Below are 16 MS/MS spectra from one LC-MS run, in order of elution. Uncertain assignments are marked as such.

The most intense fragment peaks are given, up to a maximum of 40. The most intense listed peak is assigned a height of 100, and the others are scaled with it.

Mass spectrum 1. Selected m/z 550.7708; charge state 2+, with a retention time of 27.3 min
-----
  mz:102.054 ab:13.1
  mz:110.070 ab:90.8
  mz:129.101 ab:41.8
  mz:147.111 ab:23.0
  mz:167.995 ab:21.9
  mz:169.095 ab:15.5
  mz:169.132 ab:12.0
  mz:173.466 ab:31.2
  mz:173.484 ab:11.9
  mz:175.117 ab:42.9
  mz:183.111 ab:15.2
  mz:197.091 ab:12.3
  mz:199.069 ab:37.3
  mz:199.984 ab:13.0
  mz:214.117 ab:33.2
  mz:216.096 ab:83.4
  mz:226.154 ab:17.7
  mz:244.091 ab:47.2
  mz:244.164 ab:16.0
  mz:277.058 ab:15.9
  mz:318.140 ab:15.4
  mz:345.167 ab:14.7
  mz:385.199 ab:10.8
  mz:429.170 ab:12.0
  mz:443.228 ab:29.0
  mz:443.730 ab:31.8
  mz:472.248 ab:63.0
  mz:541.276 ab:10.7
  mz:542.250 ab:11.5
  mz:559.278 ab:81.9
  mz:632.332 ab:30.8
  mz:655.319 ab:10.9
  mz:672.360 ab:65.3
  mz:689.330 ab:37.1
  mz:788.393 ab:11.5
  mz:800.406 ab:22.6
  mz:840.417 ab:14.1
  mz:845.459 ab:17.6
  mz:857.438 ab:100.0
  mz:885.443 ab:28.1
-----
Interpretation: (+57.02)-GEGQLSPAER
Probability: 60%
Close rivals: GE(+57.02)GQLSPAER - 10%
The peaks do not settle the modification site.
Assigned peaks (first sequence):
mz,ion
102.054,imm(E)
169.095,internal-PA
175.117,y1
216.096,a2
244.091,b2
429.170,b4
472.248,y4
542.250,b5
559.278,y5
672.360,y6
840.417,y8-NH3
857.438,y8

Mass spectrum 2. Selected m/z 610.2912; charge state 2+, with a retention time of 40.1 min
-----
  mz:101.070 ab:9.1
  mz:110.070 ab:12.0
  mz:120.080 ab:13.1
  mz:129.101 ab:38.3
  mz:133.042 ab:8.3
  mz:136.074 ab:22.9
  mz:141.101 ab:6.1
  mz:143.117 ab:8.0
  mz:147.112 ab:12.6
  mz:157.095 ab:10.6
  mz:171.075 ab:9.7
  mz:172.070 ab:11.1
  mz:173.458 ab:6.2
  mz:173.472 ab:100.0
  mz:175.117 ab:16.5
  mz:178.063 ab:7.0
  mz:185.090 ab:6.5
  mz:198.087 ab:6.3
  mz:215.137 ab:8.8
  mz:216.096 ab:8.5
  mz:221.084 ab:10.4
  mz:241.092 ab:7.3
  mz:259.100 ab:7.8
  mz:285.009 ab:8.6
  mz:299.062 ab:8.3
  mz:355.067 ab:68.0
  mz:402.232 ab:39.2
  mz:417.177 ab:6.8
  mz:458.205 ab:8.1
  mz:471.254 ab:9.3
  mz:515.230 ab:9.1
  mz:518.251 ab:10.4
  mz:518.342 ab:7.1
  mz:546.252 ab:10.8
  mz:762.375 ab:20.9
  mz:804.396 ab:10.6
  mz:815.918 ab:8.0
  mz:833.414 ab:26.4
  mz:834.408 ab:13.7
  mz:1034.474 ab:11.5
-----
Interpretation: (+43.01)-GASQAGMTAPGTK
Probability: 80%
Assigned peaks:
mz,ion
101.070,imm(Q)
129.101,y1-H2O
147.112,y1
172.070,b2
241.092,b3-H2O
259.100,b3
402.232,y4
762.375,y8
833.414,y9

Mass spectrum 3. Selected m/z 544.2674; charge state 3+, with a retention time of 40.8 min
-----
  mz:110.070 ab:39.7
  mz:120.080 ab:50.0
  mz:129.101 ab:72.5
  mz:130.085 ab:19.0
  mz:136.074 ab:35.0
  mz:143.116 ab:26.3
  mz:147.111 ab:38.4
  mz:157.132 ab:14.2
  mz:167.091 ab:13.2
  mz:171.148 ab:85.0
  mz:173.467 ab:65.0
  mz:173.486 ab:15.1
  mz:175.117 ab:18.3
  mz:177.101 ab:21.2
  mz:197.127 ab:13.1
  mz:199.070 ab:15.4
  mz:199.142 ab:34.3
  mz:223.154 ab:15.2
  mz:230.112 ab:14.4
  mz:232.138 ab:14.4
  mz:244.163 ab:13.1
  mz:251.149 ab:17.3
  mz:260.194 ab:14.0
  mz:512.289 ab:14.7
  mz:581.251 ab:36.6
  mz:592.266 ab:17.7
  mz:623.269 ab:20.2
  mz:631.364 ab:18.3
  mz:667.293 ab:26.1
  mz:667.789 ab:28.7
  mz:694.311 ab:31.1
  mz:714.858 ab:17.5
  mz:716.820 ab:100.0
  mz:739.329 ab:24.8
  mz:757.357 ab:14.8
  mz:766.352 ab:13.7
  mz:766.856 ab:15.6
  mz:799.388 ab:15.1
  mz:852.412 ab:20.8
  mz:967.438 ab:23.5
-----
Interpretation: VVVGDH(+57.02)DIYTNEGR
Probability: 65%
Close rivals: VVVGD(+57.02)HDIYTNEGR - 10%
The peaks do not settle the modification site.
Assigned peaks (first sequence):
mz,ion
110.070,imm(H)
136.074,imm(Y)
171.148,a2
175.117,y1
199.142,b2
232.138,y2
716.820,y12++
739.329,y6
766.352,y13++
766.856,y13++ iso1
852.412,y7
967.438,y8

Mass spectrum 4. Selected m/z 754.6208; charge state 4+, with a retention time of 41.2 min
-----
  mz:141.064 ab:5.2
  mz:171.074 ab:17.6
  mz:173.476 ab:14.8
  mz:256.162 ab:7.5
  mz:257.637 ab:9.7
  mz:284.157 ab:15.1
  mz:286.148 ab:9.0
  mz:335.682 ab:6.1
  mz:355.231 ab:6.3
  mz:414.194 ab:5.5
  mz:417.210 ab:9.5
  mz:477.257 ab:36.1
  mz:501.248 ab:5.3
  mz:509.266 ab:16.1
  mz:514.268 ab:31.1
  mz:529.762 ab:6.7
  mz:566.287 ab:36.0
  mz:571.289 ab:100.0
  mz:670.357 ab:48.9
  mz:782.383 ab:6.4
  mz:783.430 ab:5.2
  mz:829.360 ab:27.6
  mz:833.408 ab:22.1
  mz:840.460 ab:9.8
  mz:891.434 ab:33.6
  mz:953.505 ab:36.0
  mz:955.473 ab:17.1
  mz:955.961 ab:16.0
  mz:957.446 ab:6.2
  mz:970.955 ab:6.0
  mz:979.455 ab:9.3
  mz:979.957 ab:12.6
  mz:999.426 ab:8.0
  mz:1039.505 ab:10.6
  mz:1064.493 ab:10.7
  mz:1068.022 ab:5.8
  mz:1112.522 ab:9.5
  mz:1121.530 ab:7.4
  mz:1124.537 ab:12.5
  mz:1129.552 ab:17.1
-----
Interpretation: unidentified

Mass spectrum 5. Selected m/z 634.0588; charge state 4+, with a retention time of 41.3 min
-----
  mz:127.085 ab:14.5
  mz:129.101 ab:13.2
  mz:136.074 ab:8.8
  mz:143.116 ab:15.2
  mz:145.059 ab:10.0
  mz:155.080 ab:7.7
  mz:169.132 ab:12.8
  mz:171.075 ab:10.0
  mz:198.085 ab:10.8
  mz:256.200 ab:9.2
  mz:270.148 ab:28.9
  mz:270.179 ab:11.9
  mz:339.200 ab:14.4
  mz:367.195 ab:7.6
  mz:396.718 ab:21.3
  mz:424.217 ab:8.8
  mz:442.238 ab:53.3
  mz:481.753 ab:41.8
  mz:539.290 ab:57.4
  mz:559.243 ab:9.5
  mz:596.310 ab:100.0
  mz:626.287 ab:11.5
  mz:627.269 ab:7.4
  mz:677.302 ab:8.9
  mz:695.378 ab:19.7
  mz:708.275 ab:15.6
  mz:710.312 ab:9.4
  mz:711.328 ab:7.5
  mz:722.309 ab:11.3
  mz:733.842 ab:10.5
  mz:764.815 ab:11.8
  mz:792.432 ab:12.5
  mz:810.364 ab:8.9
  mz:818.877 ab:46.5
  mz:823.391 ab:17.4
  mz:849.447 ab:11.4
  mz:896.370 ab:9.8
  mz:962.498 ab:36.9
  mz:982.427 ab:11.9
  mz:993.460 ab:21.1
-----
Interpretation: no peptide assigned

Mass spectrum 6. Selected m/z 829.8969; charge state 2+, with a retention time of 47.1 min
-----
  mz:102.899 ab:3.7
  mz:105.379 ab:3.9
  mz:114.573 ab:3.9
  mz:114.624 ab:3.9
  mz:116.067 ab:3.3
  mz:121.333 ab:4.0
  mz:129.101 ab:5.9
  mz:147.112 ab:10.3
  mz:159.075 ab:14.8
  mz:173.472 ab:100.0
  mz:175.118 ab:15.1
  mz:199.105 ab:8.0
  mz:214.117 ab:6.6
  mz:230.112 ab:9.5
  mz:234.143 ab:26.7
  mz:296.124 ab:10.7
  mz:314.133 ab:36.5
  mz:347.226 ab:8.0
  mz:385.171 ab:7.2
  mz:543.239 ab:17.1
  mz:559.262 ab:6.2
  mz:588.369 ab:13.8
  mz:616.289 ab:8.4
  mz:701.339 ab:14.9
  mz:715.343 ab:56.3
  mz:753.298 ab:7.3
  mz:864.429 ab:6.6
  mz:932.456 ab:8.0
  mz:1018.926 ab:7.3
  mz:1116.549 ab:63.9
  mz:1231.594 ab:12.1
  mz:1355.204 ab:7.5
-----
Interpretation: TGAPTDPSNDN(+0.98)GALISK
Probability: 90%
Close rivals: TGAPTDPSN(+0.98)DNGALISK - 5%
The peaks do not settle the modification site.
Assigned peaks (first sequence):
mz,ion
129.101,y1-H2O
147.112,y1
159.075,b2
199.105,internal-PT
230.112,b3
234.143,y2
296.124,internal-PTD-H2O
314.133,internal-PTD
347.226,y3
385.171,internal-APTD
543.239,b6
588.369,y6
616.289,y12++
715.343,y14++
932.456,y9
1116.549,y11

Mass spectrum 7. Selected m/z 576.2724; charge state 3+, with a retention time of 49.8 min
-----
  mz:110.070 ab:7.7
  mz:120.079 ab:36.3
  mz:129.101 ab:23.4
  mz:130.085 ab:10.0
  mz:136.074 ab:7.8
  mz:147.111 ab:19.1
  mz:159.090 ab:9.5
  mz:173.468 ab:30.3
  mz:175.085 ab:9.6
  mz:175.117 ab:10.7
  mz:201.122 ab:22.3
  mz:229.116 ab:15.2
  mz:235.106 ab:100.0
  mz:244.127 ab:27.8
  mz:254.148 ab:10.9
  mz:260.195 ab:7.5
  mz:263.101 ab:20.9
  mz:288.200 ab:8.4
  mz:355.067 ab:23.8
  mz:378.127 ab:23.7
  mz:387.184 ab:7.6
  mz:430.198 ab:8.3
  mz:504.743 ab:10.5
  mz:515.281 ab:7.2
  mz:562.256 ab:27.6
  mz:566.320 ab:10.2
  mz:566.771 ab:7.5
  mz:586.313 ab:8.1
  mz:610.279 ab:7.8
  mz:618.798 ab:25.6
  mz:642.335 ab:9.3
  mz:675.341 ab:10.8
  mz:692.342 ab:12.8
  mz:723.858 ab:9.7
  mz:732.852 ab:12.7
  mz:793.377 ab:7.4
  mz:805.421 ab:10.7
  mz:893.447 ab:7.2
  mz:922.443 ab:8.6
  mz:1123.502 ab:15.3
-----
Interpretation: DFDIIN(+0.98)NHDGTHTVK
Probability: 80%
Close rivals: DFDIINN(+0.98)HDGTHTVK - 5%
The peaks do not settle the modification site.
Assigned peaks (first sequence):
mz,ion
110.070,imm(H)
120.079,imm(F)
129.101,y1-H2O
130.085,y1-NH3
147.111,y1
201.122,internal-TV
229.116,internal-DI
235.106,a2
263.101,b2
378.127,b3
504.743,y9++
562.256,y10++
610.279,y11-NH3++
618.798,y11++
675.341,y12++
732.852,y13++
1123.502,y10

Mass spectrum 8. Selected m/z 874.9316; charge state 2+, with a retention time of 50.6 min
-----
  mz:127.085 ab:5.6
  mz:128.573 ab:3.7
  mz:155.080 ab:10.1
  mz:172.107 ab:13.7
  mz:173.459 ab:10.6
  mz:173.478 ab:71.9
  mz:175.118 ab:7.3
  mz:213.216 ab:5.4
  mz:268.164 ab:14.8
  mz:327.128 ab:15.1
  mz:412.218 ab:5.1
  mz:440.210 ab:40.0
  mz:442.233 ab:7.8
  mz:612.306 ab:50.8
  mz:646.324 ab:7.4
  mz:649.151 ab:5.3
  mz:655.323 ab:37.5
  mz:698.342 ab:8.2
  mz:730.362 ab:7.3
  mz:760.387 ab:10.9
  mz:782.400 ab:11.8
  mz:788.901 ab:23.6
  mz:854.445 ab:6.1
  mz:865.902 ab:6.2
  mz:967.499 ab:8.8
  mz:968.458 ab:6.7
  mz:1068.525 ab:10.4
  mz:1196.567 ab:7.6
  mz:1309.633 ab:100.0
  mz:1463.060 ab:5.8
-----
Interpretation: GDPGLP(+15.99)GATNAGLP(+15.99)GPP(+15.99)GR
Probability: 35%
Assigned peaks:
mz,ion
127.085,internal-PG-CO
155.080,internal-PG
175.118,y1
268.164,internal-PGL
327.128,b4
412.218,a5
440.210,b5
442.233,y4
612.306,y6
646.324,y14-H2O++
655.323,y14++
788.901,y17++
1068.525,y11
1309.633,y14

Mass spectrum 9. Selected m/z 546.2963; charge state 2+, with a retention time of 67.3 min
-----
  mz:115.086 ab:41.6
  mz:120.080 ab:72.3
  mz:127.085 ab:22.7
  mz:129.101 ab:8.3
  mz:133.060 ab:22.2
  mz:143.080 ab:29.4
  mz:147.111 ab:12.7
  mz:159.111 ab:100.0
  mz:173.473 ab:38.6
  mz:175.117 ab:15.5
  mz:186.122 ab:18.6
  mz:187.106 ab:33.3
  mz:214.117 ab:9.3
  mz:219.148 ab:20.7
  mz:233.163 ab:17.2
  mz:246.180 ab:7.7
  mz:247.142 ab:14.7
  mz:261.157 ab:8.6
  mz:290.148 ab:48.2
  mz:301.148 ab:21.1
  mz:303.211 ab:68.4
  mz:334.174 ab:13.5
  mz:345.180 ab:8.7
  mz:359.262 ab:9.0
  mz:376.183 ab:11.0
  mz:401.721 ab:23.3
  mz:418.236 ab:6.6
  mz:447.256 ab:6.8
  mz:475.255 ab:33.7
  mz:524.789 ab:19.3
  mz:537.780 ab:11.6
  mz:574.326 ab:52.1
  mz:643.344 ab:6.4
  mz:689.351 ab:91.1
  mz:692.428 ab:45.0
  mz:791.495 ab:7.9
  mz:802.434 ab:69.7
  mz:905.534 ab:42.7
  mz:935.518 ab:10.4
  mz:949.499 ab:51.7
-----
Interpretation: (+43.01)-VFLDGVDKR
Probability: 85%
Assigned peaks:
mz,ion
115.086,a1
120.080,imm(F)
143.080,b1
175.117,y1
233.163,internal-FL-CO
261.157,internal-FL
290.148,b2
303.211,y2
345.180,y6++
376.183,internal-FLD
401.721,y7++
418.236,y3
475.255,y8++
537.780,prec-NH3++
574.326,y5
689.351,y6
802.434,y7
949.499,y8

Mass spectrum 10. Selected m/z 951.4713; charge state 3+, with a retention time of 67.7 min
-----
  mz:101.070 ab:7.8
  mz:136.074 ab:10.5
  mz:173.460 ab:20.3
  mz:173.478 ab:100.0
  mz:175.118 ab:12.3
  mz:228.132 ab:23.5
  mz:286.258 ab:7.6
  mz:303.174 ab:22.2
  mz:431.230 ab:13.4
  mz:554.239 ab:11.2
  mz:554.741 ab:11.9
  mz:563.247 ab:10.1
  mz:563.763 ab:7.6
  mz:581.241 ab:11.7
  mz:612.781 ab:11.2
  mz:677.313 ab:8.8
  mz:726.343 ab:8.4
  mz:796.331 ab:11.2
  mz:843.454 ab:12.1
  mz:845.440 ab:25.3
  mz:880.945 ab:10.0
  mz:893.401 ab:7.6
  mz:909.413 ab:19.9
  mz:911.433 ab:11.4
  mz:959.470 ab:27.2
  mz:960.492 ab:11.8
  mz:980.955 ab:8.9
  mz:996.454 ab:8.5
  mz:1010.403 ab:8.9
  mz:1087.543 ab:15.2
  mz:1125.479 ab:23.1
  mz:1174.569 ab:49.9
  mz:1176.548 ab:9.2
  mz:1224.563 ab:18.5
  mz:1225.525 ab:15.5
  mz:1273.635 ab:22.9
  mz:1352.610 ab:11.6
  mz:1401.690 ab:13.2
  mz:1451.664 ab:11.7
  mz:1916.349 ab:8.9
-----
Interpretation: AWH(+57.02)ESQISEVQVQVSQNTEALQGAR
Probability: 40%
Close rivals: (+57.02)-AWHESQISEVQVQVSQNTEALQGAR - 20%; AWHE(+57.02)SQISEVQVQVSQNTEALQGAR - 10%
The peaks do not settle the modification site.
Assigned peaks (first sequence):
mz,ion
101.070,imm(Q)
175.118,y1
228.132,internal-VQ
303.174,y3
431.230,y4
554.239,b9-H2O++
554.741,b9-H2O++ iso1
563.247,b9++
581.241,b4
612.781,b10++
726.343,b12++
796.331,b6
845.440,y8
909.413,b7
959.470,y9
996.454,b8
1087.543,y10
1125.479,b9
1174.569,y11
1224.563,b10
1273.635,y12
1352.610,b11
1401.690,y13
1451.664,b12

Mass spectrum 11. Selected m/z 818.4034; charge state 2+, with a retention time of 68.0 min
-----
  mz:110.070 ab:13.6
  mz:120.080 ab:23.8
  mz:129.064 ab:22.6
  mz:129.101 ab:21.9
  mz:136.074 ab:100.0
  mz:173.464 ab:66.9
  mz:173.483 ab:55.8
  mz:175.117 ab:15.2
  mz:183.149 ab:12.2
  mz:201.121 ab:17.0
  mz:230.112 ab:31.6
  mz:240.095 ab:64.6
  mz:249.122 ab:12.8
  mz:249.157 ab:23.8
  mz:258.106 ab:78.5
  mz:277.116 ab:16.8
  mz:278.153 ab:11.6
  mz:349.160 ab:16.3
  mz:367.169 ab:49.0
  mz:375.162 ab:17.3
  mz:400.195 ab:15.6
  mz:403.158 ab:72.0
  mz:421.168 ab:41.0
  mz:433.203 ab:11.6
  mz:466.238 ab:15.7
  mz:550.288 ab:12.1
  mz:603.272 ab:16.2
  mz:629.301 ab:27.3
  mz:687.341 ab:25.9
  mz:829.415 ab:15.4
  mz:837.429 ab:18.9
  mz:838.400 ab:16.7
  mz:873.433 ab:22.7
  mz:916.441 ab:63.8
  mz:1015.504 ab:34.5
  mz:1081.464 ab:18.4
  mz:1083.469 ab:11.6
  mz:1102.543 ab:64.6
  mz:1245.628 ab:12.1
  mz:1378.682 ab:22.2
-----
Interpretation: EQYLSVSTVYVHPN
Probability: 99%
Assigned peaks:
mz,ion
110.070,imm(H)
136.074,imm(Y)
201.121,internal-LS
230.112,y2
240.095,b2-H2O
258.106,b2
349.160,y3-H2O
367.169,y3
400.195,internal-YVH
403.158,b3-H2O
421.168,b3
466.238,y4
603.272,b5-H2O
629.301,y5
829.415,y7
916.441,y8
1015.504,y9
1102.543,y10
1378.682,y12

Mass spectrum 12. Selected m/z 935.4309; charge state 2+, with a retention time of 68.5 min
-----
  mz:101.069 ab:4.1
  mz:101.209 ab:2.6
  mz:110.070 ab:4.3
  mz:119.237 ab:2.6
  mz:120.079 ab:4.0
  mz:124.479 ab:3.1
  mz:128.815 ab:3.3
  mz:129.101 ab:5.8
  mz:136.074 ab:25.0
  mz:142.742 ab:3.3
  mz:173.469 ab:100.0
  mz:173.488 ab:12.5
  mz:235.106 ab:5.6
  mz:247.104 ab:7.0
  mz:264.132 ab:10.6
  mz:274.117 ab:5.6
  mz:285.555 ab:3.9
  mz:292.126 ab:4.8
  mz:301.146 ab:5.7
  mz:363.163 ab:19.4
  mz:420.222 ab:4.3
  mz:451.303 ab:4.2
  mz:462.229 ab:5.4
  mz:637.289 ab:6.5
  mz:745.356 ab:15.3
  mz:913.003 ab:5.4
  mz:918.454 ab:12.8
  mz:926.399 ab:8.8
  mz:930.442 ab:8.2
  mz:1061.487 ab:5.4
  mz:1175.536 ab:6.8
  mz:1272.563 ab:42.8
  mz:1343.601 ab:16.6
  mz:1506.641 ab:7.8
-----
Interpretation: QYAYAPNMGQPWATDR isolated at M+1
Probability: 90%
Assigned peaks:
mz,ion
101.069,a1
136.074,imm(Y)
235.106,internal-YA
264.132,a2
274.117,b2-H2O
292.126,b2
363.163,b3
462.229,y4
745.356,y6
926.399,prec-NH3++
930.442,y8
1061.487,y9
1175.536,y10
1272.563,y11
1343.601,y12
1506.641,y13

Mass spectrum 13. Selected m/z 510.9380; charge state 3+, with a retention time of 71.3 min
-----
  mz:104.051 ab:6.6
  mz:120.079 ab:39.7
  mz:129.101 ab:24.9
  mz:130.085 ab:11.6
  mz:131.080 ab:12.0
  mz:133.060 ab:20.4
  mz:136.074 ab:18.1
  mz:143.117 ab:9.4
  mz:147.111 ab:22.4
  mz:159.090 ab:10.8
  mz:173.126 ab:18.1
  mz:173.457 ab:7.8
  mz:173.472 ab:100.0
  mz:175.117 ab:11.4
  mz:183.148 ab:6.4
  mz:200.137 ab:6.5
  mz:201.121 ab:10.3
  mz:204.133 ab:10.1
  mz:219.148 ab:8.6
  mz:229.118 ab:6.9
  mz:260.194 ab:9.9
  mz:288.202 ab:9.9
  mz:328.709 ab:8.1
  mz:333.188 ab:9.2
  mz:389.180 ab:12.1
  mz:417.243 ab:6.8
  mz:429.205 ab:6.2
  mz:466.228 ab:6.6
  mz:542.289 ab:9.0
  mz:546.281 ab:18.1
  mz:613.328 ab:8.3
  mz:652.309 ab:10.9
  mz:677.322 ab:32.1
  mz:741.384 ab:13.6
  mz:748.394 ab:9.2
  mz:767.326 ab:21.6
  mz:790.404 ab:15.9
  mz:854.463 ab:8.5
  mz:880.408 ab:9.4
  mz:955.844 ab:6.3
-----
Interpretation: KGQDLAQIMEEIR
Probability: 99%
Assigned peaks:
mz,ion
104.051,imm(M)
175.117,y1
288.202,y2
417.243,y3
429.205,b4
542.289,b5
546.281,y4
613.328,b6
677.322,y5
741.384,b7
790.404,y6
854.463,b8

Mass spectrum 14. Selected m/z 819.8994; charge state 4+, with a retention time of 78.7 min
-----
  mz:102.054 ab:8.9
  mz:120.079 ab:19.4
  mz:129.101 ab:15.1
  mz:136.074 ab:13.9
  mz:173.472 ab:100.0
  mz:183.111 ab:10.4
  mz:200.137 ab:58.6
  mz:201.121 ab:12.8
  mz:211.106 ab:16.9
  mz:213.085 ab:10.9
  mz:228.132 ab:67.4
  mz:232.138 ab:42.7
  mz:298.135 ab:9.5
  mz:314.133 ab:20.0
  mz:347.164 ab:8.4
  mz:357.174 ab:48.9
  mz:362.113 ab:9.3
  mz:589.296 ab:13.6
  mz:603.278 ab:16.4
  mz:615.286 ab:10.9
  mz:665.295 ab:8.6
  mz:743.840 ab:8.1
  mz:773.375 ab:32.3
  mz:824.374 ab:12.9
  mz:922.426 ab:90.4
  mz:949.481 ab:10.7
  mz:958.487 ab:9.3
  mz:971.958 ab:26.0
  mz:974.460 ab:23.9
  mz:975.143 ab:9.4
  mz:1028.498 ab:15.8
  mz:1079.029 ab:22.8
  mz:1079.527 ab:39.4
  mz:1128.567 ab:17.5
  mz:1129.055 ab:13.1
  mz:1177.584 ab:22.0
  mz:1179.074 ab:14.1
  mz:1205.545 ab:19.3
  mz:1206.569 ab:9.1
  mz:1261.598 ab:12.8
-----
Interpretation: NLEPDTSYTVTLVPVYHEMEGKPLSEN(+0.98)GR
Probability: 90%
Assigned peaks:
mz,ion
102.054,imm(E)
136.074,imm(Y)
183.111,internal-TV-H2O
200.137,a2
201.121,internal-TV
211.106,b2-NH3
213.085,internal-PD
228.132,b2
232.138,y2
314.133,internal-PDT
347.164,y3
357.174,b3
615.286,y16+++
665.295,y12-H2O++
773.375,y7
824.374,y14++
922.426,y16++
958.487,y9
971.958,y17++
1028.498,y18++
1079.029,y19++
1079.527,y19++ iso1
1128.567,y20++
1179.074,y21++

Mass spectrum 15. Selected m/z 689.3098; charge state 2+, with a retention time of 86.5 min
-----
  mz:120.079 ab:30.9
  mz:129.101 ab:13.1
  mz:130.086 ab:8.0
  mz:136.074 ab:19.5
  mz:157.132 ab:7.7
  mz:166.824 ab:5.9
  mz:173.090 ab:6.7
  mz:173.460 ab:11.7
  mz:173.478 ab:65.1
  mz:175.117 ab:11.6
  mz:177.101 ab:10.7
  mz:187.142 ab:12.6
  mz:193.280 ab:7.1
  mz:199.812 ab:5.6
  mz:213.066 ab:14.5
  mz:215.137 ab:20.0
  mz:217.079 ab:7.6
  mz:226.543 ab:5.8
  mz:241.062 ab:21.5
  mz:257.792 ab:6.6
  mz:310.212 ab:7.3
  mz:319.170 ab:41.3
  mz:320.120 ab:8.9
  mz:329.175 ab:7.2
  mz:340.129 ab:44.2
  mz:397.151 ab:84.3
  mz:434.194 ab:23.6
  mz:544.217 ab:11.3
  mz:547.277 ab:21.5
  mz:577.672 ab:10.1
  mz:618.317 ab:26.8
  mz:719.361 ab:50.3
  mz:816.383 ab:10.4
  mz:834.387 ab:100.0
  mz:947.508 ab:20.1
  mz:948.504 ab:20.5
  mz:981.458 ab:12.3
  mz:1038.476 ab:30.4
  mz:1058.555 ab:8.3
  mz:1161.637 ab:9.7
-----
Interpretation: C(+39.99)PVGFDTALDGSR
Probability: 75%
Assigned peaks:
mz,ion
120.079,imm(F)
173.090,internal-TA
175.117,y1
213.066,a2
217.079,internal-DT
241.062,b2
319.170,y3
320.120,internal-GFD
340.129,b3
397.151,b4
434.194,y4
544.217,b5
547.277,y5
618.317,y6
719.361,y7
816.383,y8-H2O
834.387,y8
981.458,y9
1038.476,y10

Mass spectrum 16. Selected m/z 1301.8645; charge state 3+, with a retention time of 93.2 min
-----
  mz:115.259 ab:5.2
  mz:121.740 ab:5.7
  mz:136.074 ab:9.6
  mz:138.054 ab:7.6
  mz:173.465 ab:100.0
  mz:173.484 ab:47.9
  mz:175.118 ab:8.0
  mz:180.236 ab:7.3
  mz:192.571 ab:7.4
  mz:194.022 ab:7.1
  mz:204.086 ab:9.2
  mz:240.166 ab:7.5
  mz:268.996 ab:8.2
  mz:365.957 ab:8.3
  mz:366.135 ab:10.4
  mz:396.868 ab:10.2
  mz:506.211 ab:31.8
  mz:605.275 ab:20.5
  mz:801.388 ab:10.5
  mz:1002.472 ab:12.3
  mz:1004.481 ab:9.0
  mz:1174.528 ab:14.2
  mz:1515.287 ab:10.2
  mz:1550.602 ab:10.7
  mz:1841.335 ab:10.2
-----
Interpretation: SAYPGEITSNMFC(+57.02)AGFMEGGMDSC(+57.02)QGDSGGPVVC(+57.02)NGR isolated at M+1
Probability: 60%
Assigned peaks:
mz,ion
136.074,imm(Y)
175.118,y1
506.211,y4
605.275,y5
801.388,y7
1002.472,y10
1174.528,y12

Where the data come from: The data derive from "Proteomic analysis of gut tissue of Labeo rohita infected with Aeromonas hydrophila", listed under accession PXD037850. Material from Labeo rohita was analysed. Sample conditions: material: intestine tissue; treatment: vehicle (PBS injection); time: 48 hours post infection. Proteolytic enzyme: trypsin. Fragmentation was carried out by HCD, with Orbitrap Fusion as the instrument.